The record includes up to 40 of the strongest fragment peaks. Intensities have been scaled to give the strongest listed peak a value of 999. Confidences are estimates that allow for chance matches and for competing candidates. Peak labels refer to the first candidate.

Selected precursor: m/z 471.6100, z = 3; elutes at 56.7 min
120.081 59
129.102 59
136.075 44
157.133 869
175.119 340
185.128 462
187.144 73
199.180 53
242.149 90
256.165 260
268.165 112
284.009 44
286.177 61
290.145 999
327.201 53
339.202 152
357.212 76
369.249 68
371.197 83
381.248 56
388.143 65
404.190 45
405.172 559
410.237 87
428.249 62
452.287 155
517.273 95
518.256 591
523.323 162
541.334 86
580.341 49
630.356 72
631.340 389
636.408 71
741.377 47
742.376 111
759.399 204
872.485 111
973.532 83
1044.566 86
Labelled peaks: 175.12: y1 | 290.15: y2 | 405.17: y3 | 518.26: y4 | 631.34: y5 | 759.40: y6 | 872.49: y7 | 973.53: y8 | 1044.57: y9 | 410.24: y11^3 | 185.13: b2 | 256.17: b3 | 369.25: b4 | 541.33: b6 | 388.14: y3-NH3 | 742.38: y6-NH3 | 371.20: y6-H2O^2 | 523.32: b6-H2O | 636.41: b7-H2O | 157.13: a2 | 242.15: int(LQ) | 268.17: int(LAT-H2O) | 286.18: int(LAT) | 357.21: int(ALAT)
Possible peptides: {"AIALATLQIIN(deam)DR": "99%"}
Formula: C62H109N17O20
Monoisotopic mass: 1411.8035 Da
Precursor mass error: +3.3 ppm
Share of listed intensity explained: 84%
Bond coverage: 11 of 12
Taxon: Homo sapiens
Order not shown by the fragments: A1-I2

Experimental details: The sample comes from Homo sapiens. Proteins were digested with trypsin. MS2 fragmentation method: HCD.